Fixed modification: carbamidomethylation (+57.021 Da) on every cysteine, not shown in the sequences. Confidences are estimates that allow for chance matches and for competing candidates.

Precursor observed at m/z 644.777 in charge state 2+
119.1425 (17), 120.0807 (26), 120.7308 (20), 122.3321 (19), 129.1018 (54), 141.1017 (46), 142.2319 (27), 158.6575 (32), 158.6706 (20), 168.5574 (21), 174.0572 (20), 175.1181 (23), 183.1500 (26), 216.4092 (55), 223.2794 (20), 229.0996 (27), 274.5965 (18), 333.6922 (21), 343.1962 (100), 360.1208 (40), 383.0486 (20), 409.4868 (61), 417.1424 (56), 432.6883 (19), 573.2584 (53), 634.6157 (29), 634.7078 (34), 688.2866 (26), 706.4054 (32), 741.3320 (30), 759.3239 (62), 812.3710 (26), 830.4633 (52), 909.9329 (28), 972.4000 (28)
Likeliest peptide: [Acetyl]-MEGGLADGEPDR - 99%
Elemental formula: C51H81N15O22S | Share of listed intensity explained: 24%
Interpreted peaks: y1 (175.1181), y5 (573.2584), y6 (688.2866), y7 (759.3239), b1 (174.0572), b3 (360.1208), b4 (417.1424)

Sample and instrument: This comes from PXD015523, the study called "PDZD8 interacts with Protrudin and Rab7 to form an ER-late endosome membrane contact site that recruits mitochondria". The sample comes from Homo sapiens. Sample details: strain: HCT116; material: cells; treatment: DSP crosslinking; extract: immunoprecipitation, on-bead tryptic digest. Proteolytic enzyme: trypsin. Instrument: Q Exactive Plus. Note that fragments of known charge are reported as if singly charged.